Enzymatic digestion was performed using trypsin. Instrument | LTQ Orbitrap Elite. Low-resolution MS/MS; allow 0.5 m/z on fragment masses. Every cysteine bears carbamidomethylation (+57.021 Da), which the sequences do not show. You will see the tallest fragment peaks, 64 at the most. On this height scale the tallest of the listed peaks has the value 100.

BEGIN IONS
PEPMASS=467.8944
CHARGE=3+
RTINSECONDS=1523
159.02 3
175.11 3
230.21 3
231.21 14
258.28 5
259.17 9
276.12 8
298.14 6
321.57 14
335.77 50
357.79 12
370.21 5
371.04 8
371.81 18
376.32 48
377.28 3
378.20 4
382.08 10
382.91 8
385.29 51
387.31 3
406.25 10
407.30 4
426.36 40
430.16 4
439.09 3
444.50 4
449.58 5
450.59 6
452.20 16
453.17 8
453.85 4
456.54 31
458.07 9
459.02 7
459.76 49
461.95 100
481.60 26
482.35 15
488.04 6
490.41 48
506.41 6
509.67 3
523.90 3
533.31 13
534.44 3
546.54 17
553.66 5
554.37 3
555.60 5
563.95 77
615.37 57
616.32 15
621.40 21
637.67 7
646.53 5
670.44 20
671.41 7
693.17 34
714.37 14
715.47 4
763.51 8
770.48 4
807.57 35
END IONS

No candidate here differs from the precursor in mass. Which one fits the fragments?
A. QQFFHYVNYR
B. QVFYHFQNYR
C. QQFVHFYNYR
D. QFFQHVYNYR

Select D (QFFQHVYNYR). Per candidate, the matched b and y ions number 7 for A, 3 for B, 6 for C and 10 for D.

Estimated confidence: 0.99
Fragment assignments:
y1+	175.11
b2-NH3+	259.17
b2+	276.12
b5-H2O++	335.77
y5++	357.79
y8+++	376.32
b6-H2O++	385.29
b3-NH3+	406.25
y6++	426.36
y3+	452.20
precursor-H2O+++	461.95
y7++	490.41
y8++	563.95
y4+	615.37
y4+ 13C	616.32
y5+	714.37
y5+ 13C	715.47